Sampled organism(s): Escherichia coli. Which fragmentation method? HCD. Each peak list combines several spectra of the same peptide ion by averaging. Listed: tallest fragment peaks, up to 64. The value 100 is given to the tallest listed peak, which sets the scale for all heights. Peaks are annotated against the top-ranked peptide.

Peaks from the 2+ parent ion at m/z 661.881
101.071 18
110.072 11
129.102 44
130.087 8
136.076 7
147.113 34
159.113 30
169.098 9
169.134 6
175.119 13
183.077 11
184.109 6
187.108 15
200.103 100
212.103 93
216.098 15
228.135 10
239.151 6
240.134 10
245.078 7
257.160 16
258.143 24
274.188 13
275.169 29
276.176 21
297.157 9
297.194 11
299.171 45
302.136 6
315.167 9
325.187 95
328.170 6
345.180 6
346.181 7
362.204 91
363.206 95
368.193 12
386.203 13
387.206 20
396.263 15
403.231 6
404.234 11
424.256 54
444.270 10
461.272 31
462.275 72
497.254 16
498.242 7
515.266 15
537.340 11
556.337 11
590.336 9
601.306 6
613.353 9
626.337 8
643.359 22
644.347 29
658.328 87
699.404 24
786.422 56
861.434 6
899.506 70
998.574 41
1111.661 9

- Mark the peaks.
    175.12 y1+
  658.33 y6+
  786.42 y7+
  899.51 y8+
  998.57 y9+
  1111.66 y10+
  556.34 y10++
  613.35 y11++
  212.10 b2+
  325.19 b3+
  424.26 b4+
  537.34 b5+
  184.11 a2+
  297.19 a3+
  396.26 a4+

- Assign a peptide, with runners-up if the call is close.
  PNIVIKPNANSR
Probability correct: 99%
Alternative assignments: none

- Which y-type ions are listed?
  y1, y6, y7, y8, y9, y10 and y11.

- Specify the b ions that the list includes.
  b2, b3, b4 and b5.

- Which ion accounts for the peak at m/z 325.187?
  What appears at m/z 325.187 is b3+, namely the first 3 residues (PNI), charge 1+.

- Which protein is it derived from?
  Probable anaerobic dimethyl sulfoxide reductase chain YnfG (ynfG, P0AAJ1), residues 179 to 190; number of other genes with the same peptide: 1.